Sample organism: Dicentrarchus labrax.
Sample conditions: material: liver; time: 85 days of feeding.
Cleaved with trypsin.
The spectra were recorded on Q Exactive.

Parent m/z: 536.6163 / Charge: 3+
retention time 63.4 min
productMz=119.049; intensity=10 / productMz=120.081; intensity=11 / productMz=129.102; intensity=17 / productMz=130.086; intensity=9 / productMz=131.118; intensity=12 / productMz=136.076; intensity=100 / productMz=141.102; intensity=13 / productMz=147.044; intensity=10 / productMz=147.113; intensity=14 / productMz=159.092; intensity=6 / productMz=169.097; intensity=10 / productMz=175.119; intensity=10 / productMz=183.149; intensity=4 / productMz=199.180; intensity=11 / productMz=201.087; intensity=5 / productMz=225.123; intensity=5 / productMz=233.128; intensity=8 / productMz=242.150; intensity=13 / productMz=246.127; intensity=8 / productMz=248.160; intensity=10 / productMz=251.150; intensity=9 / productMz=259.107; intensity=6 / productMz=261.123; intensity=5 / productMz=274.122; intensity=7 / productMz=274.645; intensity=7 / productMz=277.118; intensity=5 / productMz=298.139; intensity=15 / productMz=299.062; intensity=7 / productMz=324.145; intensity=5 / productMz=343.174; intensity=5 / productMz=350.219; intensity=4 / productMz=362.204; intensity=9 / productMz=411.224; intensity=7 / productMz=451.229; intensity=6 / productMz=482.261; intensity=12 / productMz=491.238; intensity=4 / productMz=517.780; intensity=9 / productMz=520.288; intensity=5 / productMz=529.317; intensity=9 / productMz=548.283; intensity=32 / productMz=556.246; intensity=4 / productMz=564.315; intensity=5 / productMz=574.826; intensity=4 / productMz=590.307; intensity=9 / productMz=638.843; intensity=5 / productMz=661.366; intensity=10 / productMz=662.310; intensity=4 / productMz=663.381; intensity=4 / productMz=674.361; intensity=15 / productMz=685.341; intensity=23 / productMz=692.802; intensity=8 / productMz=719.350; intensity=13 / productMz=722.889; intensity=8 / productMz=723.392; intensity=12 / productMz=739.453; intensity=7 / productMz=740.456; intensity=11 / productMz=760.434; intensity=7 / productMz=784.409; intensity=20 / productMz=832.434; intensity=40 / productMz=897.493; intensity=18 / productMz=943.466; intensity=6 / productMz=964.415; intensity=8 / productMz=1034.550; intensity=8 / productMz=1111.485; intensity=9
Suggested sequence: YPAELHLVHWNTK
Chance of being right: 99%
Runners-up: none
Modified residues: none
Chemical formula: C76H110N20O19
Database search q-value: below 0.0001
Neutral mass: 1606.827 Da
Stretches of unproven order: E4-L5
Annotated peaks: {"136.076": "imm Y", "548.283": "y4", "685.341": "y5", "784.409": "y6", "897.493": "y7", "129.102": "y1-H2O", "674.361": "y11 2+", "298.139": "internal PAE", "147.113": "y1", "141.102": "internal PA-CO", "482.261": "y12 3+", "723.392": "y12 2+ isotope", "248.160": "y2", "169.097": "internal PA", "661.366": "internal PAELHL", "362.204": "y3", "251.150": "internal LH", "130.086": "y1-NH3", "517.780": "y8 2+", "233.128": "a2", "1034.550": "y8", "722.889": "y12 2+", "274.645": "y4 2+", "411.224": "internal PAEL", "159.092": "imm W", "451.229": "internal AELH", "343.174": "y5 2+", "261.123": "b2", "201.087": "internal AE", "638.843": "y10 2+", "324.145": "internal HW", "350.219": "internal HLV"}